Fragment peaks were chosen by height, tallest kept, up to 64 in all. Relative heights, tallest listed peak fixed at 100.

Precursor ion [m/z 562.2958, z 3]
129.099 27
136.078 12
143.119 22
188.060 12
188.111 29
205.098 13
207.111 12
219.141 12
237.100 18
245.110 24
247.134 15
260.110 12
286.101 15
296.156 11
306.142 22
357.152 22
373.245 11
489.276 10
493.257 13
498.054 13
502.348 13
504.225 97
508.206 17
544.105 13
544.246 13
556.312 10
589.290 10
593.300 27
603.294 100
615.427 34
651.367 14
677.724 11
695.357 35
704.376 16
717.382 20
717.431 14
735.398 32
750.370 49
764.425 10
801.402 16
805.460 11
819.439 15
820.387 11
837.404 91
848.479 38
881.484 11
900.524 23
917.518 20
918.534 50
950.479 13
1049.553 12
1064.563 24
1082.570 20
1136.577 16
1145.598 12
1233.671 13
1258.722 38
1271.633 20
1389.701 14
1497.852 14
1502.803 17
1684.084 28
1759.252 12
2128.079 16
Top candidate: GLSYKSVISFVCRPE (99%)
Calculated mass: 1683.8654 Da | Bond coverage: 8 of 14 | Source protein: Cation-independent mannose-6-phosphate receptor (IGF2R, P11717) | Protein's organism: Homo sapiens | Measured neutral mass: 1683.866 Da | Order not fixed by the main ion series: G1-K5, C12-R13, P14-E15
Peak annotations: 245.11 [y2]; 504.23 [y4]; 603.29 [y5]; 750.37 [y6]; 837.40 [y7]; 950.48 [y8]; 1049.55 [y9]; 1136.58 [y10]; 735.40 [b7]; 848.48 [b8]; 1082.57 [b10]; 820.39 [y7-NH3]; 717.38 [b7-H2O]; 917.52 [b9-H2O]; 1064.56 [b10-H2O]; 143.12 [a2]; 556.31 [parent-H2O+++]; 136.08 [Imm-Y]

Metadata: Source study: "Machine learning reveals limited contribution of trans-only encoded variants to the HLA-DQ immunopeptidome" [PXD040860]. The biological source of the sample is Homo sapiens. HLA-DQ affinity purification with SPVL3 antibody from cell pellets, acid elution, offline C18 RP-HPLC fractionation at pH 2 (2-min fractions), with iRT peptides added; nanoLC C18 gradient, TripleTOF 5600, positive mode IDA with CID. Sample details: run type: fraction series; strain: IHW09052; material: HLA-homozygous B lymphoblastoid cells; medium: RPMI with 15% fetal bovine serum and sodium pyruvate; extract: HLA-DQ-bound peptides (SPVL3 antibody affinity eluate); fraction: RP-HPLC fraction 25. Enzyme field: none; sample not digested. Which instrument? TripleTOF 5600.